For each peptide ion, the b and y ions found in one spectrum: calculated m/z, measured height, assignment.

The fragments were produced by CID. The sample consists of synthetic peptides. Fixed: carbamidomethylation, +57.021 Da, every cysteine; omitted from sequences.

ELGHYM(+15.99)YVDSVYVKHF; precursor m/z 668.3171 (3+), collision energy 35
303.145 27 y2
347.190 20 y5++
396.724 9 y6++
431.240 14 y3
437.214 2 b4
440.240 46 y7++
455.692 4 b7++
497.753 20 y8++
505.226 7 b8++
530.309 25 y4
547.287 7 y9++
562.740 4 b9++
600.278 4 b5
606.255 11 b10++
628.819 7 y10++
693.372 100 y5
702.337 9 y11++
737.321 5 b12++
747.313 4 b6
783.869 16 y12++
792.440 14 y6
852.398 20 y13++
879.472 20 y7
880.909 30 y14++
910.376 43 b7
919.433 25 b15++
994.499 41 y8
1009.445 5 b8
1093.568 2 y9
1124.472 7 b9
1211.504 4 b10
1310.572 2 b11

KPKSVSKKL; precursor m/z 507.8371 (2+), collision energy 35
226.155 14 b2
260.197 17 y2
354.250 3 b3
378.242 10 b7++
388.292 2 y3
395.263 4 y7++
442.290 100 b8++
443.790 14 y8++
475.324 6 y4
540.350 4 b5
574.392 1 y5
627.382 5 b6
661.424 12 y6
755.477 68 b7
789.519 14 y7
883.572 1 b8
886.572 25 y8

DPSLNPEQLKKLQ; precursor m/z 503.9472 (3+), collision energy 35
147.076 1 y1
213.087 14 b2
260.160 2 y2
300.119 8 b3
379.250 3 y6++
388.255 1 y3
413.203 4 b4
443.771 1 y7++
492.298 94 y8++
516.350 1 y4
527.246 7 b5
549.319 55 y9++
605.861 26 y10++
624.299 2 b6
625.841 2 b11++
629.434 2 y5
649.377 100 y11++
682.383 12 b12++
697.904 4 y12++
753.341 1 b7
757.493 2 y6

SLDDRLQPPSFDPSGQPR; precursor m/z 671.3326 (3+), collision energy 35
272.172 1 y2
321.172 6 y6++
378.685 2 y7++
414.714 3 b7++
457.252 2 y4
463.241 2 b8++
511.767 2 b9++
544.284 16 y5
555.283 3 b10++
587.278 1 b5
592.788 100 y11++
628.817 7 b11++
641.337 18 y6
656.818 3 y12++
686.331 7 b12++
700.362 2 b6
734.857 1 b13++
756.363 6 y7
778.373 3 b14++
828.421 85 b7
848.924 2 y15++
870.913 2 b16++
903.432 3 y8
906.437 11 y16++
925.474 1 b8
990.464 1 y9
1087.517 3 y10
1184.569 3 y11
1371.654 3 b12

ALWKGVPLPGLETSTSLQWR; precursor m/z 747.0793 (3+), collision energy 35
361.198 38 y2
489.257 38 y3
602.341 38 y4
631.369 23 b12++
655.393 31 b6
681.893 46 b13++
687.854 31 y12++
689.373 46 y5
725.409 31 b14++
775.932 8 b15++
790.421 31 y6
792.923 15 y14++
819.448 31 b16++
865.529 46 b8
875.991 15 b17++
877.453 23 y7
940.020 100 b18++
978.500 23 y8
1019.604 15 b10
1033.059 38 b19++
1107.543 8 y9

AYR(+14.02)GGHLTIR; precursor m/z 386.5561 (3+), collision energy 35
175.119 16 y1
251.671 5 y4++
288.203 10 y2
320.200 15 y5++
328.667 100 b6++
348.711 2 y6++
377.222 8 y7++
389.251 2 y3
405.224 1 b3
435.733 7 b8++
462.246 4 b4
492.275 2 b9++
502.335 66 y4
519.267 5 b5
543.812 6 y9++
656.326 24 b6

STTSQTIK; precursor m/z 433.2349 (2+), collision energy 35
147.113 5 y1
189.087 34 b2
260.197 3 y2
288.671 4 y5++
290.135 1 b3
339.195 14 y6++
361.245 3 y3
377.167 12 b4
389.719 3 y7++
489.303 3 y4
505.225 2 b5
576.335 17 y5
606.273 3 b6
677.383 100 y6
719.357 6 b7

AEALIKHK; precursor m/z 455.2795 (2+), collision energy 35
147.113 14 y1
201.087 40 b2
263.179 2 y4++
272.124 42 b3
284.172 38 y2
319.721 4 y5++
355.240 100 y6++
382.227 8 b7++
385.208 33 b4
412.267 31 y3
419.761 21 y7++
498.292 34 b5
525.351 46 y4
626.387 8 b6
638.435 25 y5
709.472 46 y6
763.446 11 b7

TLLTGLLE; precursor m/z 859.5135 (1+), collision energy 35
261.145 1 y2
328.223 1 b3
374.229 1 y3
429.271 4 b4
431.250 3 y4
486.292 9 b5
532.298 21 y5
599.376 62 b6
645.382 33 y6
712.460 100 b7
758.466 4 y7

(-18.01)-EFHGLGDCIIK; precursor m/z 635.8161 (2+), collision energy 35
260.197 12 y2
369.664 9 b7++
373.281 2 y3
396.167 45 b3
449.679 2 b8++
453.188 52 b4
506.766 75 y9++
533.312 43 y4
562.763 8 b10++
566.272 41 b5
623.294 8 b6
648.339 7 y5
705.360 100 y6
738.321 37 b7
818.444 31 y7
875.466 100 y8
898.351 15 b8
1011.435 37 b9
1012.524 20 y9
1124.519 32 b10

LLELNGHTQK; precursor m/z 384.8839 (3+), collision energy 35
147.113 2 y1
227.175 13 b2
342.675 1 y6++
356.218 1 b3
376.219 14 y3
399.217 8 y7++
463.738 100 y8++
520.280 35 y9++
684.342 2 y6

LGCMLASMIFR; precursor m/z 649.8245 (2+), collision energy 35
322.187 23 y2
331.143 17 b3
435.271 22 y3
462.184 14 b4
484.756 5 y8++
564.772 39 y9++
566.312 22 y4
575.268 40 b5
593.282 4 y10++
653.344 3 y5
724.381 100 y6
733.337 8 b7
837.465 48 y7
864.378 9 b8
968.506 27 y8
977.462 18 b9
1124.530 8 b10
1128.536 2 y9
1185.558 3 y10